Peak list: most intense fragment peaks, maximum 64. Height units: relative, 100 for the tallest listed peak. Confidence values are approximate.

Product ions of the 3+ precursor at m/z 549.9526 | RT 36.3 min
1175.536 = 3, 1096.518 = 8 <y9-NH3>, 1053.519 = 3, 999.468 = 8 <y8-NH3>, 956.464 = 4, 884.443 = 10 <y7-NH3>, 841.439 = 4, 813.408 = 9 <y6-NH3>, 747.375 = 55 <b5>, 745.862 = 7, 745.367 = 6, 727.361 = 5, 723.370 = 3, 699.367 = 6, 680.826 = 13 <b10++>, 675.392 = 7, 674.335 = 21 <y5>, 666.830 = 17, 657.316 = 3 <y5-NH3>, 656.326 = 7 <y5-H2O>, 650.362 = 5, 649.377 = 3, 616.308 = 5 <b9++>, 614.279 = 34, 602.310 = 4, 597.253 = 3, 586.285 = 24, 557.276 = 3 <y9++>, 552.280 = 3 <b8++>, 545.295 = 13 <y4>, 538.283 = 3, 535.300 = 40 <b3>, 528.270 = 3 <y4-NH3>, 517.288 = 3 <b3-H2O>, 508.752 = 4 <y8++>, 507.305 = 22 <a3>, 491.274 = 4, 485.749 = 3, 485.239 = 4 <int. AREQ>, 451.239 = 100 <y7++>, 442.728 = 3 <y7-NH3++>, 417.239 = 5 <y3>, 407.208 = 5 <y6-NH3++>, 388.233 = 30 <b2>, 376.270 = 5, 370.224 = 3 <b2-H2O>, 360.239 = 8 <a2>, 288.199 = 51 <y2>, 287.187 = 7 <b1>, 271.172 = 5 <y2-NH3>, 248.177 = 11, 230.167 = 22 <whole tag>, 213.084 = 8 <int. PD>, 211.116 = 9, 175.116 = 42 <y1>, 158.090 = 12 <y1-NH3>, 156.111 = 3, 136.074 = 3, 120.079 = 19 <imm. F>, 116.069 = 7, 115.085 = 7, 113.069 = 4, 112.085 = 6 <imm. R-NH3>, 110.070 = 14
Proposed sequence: (tmt)-GTFPDAREQEIR
How sure: very high
Mods: a TMT 6/10/11-plex tag on the N-terminus; Monoisotopic mass: 1646.8579 Da; Explained intensity: 73%; Bonds covered: 10 of 11; From protein: Non-POU domain-containing octamer-binding protein (Nono, Q99K48); Location: 374-385; Species: Mus musculus; Measured neutral mass: 1646.836 Da

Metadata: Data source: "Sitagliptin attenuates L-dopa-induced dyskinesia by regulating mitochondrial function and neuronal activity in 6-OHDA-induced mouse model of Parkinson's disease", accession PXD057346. The sample derives from Mus musculus. Recorded for this sample: run type: fraction series; material: striatum; mixed conditions: vehicle + L-dopa and sitagliptin + L-dopa; fraction: fraction 01. Enzyme: trypsin. The instrument in this experiment was Orbitrap Exploris 240; ions were fragmented by HCD.